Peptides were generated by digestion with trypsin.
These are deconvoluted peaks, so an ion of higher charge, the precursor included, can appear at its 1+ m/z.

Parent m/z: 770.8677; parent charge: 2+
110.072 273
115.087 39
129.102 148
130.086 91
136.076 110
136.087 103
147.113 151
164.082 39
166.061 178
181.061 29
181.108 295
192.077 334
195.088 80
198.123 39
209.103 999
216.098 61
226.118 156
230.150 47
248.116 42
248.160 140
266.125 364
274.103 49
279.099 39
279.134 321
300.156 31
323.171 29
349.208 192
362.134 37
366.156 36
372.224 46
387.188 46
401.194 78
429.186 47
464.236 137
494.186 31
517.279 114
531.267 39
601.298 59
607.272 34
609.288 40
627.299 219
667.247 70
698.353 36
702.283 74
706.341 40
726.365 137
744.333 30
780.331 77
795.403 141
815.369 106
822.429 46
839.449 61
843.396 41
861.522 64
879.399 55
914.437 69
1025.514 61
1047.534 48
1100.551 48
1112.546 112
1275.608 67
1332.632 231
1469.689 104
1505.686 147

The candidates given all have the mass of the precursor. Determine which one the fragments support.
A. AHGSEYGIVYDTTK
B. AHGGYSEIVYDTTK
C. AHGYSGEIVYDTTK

Answer: C
Matched b and y ions by option: 15 for A, 15 for B and 18 for C.

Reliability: 99%
Explained peaks:
- 209.103: b2
- 266.125: b3
- 181.108: a2
- 110.072: imm(H)
- 1332.632: y12
- 627.299: y5
- 349.208: y3
- 147.113: y1
- 129.102: y1-H2O
- 248.160: y2
- 464.236: y4
- 726.365: y6
- 1112.546: y10
- 136.076: imm(Y)
- 815.369: b8
- 1469.689: y13
- 130.086: y1-NH3
- 195.088: int HG
- 401.194: a4
- 702.283: b7
- 914.437: b9
- 1275.608: y11
- 1025.514: y9
- 839.449: y7
- 274.103: int SGE
- 429.186: b4
- 230.150: y2-H2O
- 822.429: y7-NH3
- 387.188: int SGEI
- 248.116: b3-H2O
- 609.288: y5-H2O
- 279.099: int YD
- 300.156: int GEI